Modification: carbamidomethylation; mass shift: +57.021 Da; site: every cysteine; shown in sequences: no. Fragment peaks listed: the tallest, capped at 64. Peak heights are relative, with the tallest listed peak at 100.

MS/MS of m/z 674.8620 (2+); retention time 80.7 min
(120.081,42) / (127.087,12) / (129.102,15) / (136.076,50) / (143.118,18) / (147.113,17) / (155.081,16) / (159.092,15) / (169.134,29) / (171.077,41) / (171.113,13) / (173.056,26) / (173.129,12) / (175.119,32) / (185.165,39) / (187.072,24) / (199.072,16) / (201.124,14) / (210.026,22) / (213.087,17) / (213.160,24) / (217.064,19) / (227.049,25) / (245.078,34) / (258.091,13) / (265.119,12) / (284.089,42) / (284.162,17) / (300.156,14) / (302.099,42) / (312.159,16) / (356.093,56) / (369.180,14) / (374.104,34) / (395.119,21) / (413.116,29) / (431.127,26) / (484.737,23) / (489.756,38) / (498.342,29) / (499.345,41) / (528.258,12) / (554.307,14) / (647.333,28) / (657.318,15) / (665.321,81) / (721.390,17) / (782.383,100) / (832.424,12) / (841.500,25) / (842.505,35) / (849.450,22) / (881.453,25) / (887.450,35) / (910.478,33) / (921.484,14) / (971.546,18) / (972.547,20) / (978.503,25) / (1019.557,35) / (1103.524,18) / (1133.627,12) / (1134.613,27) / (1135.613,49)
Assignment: ESIGLQNFEIAK
Confidence in the match: fairly confident
Formula: C60H97N15O20; Monoisotopic mass: 1347.7034 Da; Matched intensity: 13%; Bonds covered: 4 of 11; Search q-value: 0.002; Peptide ends: one end was not made by the enzyme
Peak assignments:
mz,ion
120.08,immonium F
129.10,y1-H2O
147.11,y1
199.07,b2-H2O
201.12,y2-NH3
312.16,b3-H2O
369.18,b4-H2O
721.39,y6
832.42,y7-NH3
849.45,y7
1019.56,y9

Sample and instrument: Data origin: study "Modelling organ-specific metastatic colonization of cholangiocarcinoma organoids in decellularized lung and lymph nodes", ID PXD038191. Taxon: Homo sapiens. Experimental condition: material: decellularized lung tissue. Cleavage enzyme: trypsin. Note that the data were acquired on Orbitrap Fusion Lumos with HCD fragmentation.